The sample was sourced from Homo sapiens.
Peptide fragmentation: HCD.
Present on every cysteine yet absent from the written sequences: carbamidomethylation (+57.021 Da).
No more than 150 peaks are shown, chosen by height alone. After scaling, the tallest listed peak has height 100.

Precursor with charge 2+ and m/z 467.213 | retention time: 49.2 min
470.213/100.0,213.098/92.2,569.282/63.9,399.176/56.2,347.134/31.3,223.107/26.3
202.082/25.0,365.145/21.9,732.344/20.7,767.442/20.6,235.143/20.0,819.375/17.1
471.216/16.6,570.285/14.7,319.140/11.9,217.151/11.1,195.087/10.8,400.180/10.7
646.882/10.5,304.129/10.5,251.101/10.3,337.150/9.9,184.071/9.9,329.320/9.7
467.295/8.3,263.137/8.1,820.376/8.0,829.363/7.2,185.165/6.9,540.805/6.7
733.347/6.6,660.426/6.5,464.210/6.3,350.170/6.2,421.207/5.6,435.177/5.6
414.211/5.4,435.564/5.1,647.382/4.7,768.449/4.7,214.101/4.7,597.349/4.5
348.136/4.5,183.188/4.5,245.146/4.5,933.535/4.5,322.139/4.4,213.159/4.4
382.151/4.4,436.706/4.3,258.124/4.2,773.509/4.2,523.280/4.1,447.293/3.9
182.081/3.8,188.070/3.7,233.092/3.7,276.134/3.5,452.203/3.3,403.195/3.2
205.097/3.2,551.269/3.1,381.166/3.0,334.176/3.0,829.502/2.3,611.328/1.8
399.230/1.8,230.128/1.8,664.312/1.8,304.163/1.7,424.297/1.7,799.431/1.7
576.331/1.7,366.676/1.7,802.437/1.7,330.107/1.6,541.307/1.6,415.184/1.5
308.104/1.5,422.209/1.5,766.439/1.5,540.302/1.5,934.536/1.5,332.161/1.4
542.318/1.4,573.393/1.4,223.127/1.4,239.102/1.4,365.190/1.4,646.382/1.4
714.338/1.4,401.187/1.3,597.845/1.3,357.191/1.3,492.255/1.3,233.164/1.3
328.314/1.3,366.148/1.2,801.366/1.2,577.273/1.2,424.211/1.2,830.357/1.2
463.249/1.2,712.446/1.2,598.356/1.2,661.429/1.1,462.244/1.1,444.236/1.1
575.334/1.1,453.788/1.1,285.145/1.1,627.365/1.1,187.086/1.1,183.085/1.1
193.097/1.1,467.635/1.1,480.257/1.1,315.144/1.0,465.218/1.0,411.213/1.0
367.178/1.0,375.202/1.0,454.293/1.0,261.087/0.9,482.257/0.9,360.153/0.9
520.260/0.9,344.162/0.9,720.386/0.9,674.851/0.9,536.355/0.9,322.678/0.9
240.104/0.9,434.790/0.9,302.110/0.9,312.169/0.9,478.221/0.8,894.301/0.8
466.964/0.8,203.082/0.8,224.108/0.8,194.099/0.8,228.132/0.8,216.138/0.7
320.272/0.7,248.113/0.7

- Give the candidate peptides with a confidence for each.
  (carb)-ASYVAWGH, confident

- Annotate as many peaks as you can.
  470.213: y4
213.098: y2
569.282: y5
399.176: y3
347.134: b3-H2O
223.107: internal-SY-CO
202.082: b2
365.145: b3
732.344: y6
235.143: internal-YV-CO
819.375: y7
471.216: y4 iso1
570.285: y5 iso1
195.087: y2-H2O
400.180: y3 iso1
251.101: internal-SY
337.150: a3
184.071: b2-H2O
263.137: internal-YV
820.376: y7 iso1
733.347: y6 iso1
464.210: b4
350.170: internal-SYV
421.207: internal-SYVA
414.211: internal-VAWG
214.101: y2 iso1
348.136: b3-H2O iso1
258.124: internal-AW
233.092: internal-SY-H2O
452.203: y4-H2O
381.166: y3-H2O
334.176: internal-YVA
230.128: internal-AW-CO
366.676: y6++
422.209: internal-SYVA iso1
332.161: internal-SYV-H2O
401.187: y3 iso2
357.191: internal-VAW
366.148: b3 iso1
801.366: y7-H2O
285.145: y5++
315.144: internal-AWG
367.178: y6++ iso1
203.082: b2 iso1
224.108: internal-SY-CO iso1

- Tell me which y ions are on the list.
  y2, y3, y4, y5, y6 and y7.

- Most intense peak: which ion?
  The peak at m/z 470.213 is y4: the last 4 residues (AWGH), charge 1+.

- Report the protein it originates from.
  Omega-amidase NIT2 (NIT2, Q9NQR4), residues 214 to 221.

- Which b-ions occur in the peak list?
  b2, b3 and b4.